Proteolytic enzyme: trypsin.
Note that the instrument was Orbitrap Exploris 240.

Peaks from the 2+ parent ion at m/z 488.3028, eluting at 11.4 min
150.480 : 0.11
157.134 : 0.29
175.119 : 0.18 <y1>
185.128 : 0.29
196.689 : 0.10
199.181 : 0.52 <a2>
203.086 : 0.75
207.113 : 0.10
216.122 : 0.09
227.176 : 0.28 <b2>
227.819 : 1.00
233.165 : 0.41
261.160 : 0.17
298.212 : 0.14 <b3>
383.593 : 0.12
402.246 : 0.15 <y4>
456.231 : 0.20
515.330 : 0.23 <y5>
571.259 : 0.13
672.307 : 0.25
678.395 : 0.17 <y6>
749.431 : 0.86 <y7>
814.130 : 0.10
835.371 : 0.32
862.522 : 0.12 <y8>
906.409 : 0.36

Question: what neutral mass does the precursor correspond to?
Mass (neutral) 974.591 Da, computed as (m/z − 1.00728) × 2.

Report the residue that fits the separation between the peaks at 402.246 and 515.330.
The gap comes to 113.084. The residue that fits is leucine or isoleucine (L/I), residue mass 113.084.

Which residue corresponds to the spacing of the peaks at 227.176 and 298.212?
That is a gap of 71.036, so it matches alanine (A) (residue mass 71.037).

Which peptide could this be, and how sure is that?
LLAYLGGIR [99%]